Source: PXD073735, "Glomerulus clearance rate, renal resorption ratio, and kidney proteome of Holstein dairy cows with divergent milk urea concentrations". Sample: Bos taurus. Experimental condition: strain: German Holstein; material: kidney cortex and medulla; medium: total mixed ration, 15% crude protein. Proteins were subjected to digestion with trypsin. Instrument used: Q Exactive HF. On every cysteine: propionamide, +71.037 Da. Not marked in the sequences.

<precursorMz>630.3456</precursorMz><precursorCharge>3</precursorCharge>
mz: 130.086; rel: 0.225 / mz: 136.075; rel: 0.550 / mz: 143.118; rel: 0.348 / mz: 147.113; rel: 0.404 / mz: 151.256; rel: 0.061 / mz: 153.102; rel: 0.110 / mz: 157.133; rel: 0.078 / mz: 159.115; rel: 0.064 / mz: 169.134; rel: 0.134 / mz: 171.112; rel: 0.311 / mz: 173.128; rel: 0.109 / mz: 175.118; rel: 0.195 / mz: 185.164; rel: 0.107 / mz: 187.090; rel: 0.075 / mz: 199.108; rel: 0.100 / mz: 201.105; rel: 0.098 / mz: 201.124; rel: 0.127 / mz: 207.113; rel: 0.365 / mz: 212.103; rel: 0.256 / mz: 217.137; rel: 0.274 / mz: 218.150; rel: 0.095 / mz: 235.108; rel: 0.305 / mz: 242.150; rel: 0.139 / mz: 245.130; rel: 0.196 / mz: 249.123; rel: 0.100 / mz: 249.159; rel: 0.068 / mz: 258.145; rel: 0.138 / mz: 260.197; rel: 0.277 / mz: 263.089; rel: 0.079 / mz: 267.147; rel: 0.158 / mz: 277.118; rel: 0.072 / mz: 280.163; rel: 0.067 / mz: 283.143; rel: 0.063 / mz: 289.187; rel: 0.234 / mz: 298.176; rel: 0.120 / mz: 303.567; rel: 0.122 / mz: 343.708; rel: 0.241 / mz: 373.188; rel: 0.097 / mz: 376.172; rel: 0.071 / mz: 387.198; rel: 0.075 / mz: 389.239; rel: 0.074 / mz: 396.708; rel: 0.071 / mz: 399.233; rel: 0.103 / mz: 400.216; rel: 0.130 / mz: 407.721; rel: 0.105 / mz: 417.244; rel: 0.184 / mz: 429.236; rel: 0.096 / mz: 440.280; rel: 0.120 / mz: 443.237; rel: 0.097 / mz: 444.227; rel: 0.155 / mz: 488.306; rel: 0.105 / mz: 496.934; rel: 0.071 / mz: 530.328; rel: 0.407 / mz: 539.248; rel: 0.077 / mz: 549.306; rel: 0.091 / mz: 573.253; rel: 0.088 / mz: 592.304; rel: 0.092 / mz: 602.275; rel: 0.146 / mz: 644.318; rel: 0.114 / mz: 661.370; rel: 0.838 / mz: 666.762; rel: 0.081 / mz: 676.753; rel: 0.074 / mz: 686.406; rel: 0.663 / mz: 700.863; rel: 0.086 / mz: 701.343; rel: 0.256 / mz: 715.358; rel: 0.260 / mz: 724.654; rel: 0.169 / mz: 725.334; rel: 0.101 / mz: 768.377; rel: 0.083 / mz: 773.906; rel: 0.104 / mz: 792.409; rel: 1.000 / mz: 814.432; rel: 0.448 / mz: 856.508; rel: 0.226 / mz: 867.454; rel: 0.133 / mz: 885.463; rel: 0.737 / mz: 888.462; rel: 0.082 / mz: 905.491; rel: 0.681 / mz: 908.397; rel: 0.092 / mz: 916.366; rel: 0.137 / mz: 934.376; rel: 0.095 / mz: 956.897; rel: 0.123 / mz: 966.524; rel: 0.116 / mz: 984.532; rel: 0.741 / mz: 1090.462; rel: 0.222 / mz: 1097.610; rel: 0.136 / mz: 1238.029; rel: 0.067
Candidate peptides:
#1 AVLKEGTDAVIMMLQAAK (almost certain)
Mods: none
Theoretical neutral mass: 1888.0162 Da
Precursor error: -0.6 ppm
Bonds covered: 11 of 17
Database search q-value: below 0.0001
From protein: Isoleucine--tRNA ligase, mitochondrial (IARS2, G3MWG4)
Location: 434-451
Taxon: Bos taurus
Peak identities: 792.41 = y(7); 661.37 = y(6); 984.53 = b(10); 885.46 = b(9); 905.49 = y(8); 814.43 = b(8); 530.33 = y(5); 147.11 = y(1); 143.12 = a(2); 171.11 = b(2); 217.14 = internal IM-CO; 289.19 = y(3); 130.09 = y(1)-NH3; 245.13 = internal IM; 417.24 = y(4); 444.23 = internal MLQA; 242.15 = internal LQ; 258.15 = internal KE; 1097.61 = b(11); 867.45 = b(9)-H2O; 400.22 = y(4)-NH3; 201.12 = y(2)-NH3; 966.52 = b(10)-H2O; 153.10 = b(2)-H2O; 407.72 = b(8)++; 399.23 = y(4)-H2O; 373.19 = internal MLQ; 443.24 = b(9)++; 218.15 = y(2); 549.31 = b(11)++; 888.46 = y(8)-NH3; 263.09 = internal MM; 376.17 = internal IMM; 396.71 = y(7)++